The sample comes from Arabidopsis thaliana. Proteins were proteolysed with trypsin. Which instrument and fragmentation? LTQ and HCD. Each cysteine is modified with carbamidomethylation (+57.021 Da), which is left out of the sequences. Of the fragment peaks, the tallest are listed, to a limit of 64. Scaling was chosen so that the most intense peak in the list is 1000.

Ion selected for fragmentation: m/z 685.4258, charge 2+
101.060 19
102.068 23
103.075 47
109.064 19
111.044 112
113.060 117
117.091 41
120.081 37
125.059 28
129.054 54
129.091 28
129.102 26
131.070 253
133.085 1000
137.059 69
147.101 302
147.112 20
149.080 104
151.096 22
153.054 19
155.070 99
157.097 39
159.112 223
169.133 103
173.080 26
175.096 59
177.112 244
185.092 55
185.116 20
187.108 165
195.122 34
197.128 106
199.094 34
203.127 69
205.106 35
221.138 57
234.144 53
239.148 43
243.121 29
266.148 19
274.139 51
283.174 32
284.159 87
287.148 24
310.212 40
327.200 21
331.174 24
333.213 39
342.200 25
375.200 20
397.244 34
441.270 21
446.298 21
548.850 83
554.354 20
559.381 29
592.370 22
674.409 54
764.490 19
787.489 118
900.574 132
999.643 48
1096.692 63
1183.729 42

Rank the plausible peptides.
SVSPVILDLLVSK (highly likely)

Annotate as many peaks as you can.
y1-H2O = 129.102, y1 = 147.112, a2 = 159.112, b2 = 187.108, y2 = 234.144, int(VSP-H2O) = 266.148, b3 = 274.139, int(VSP) = 284.159, int(PVI) = 310.212, y3 = 333.213, int(ILD) = 342.200, int(SPVI) = 397.244, int(VILD) = 441.270, y4 = 446.298, y10^2 = 548.850, y5 = 559.381, y11^2 = 592.370, y6 = 674.409, y7 = 787.489, y8 = 900.574, y9 = 999.643, y10 = 1096.692, y11 = 1183.729

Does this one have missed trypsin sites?
No missed sites.

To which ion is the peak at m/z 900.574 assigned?
Identity of m/z 900.574: y8 - the last 8 residues (ILDLLVSK), charge 1+.

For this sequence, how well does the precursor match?
The expected m/z is 685.4187, making the error +10.4 ppm.

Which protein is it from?
Probable calcium-binding protein CML49 (CML49, Q8W4L0), residues 265 to 277 (other genes whose proteins hold it: 3).